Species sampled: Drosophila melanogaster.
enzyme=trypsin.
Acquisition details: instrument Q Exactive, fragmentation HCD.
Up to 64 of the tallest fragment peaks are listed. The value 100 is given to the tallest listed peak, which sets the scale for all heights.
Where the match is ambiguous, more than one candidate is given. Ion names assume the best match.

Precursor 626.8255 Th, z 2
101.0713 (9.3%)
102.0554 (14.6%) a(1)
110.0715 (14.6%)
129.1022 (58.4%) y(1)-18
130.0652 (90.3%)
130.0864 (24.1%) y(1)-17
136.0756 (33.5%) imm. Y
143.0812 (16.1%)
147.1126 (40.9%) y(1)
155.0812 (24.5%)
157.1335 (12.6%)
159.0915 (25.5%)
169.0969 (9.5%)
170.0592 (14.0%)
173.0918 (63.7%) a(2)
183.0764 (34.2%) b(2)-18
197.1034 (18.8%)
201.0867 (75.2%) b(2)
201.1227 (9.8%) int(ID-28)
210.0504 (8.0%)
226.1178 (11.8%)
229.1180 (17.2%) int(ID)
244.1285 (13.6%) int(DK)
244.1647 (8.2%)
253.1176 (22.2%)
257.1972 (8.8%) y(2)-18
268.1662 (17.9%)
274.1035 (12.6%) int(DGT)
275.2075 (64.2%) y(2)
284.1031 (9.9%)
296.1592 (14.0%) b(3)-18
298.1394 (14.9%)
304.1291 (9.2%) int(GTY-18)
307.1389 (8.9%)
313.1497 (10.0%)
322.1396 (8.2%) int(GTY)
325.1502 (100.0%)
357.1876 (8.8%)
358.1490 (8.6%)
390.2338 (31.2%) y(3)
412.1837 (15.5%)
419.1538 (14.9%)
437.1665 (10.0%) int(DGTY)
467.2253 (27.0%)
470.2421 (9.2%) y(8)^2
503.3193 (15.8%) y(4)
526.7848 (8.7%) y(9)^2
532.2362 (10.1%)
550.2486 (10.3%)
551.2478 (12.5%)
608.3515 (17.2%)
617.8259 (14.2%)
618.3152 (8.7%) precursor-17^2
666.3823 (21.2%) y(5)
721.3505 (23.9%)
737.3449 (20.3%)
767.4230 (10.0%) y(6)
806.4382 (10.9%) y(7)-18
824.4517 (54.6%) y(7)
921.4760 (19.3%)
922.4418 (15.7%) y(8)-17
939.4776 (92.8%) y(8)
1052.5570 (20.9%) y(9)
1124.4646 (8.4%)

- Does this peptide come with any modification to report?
  No, none.

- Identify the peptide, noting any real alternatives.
  EAIDGTYIDKK - 0.99

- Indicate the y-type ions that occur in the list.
  y1, y2, y3, y4, y5, y6, y7, y8 and y9.

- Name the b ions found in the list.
  b2.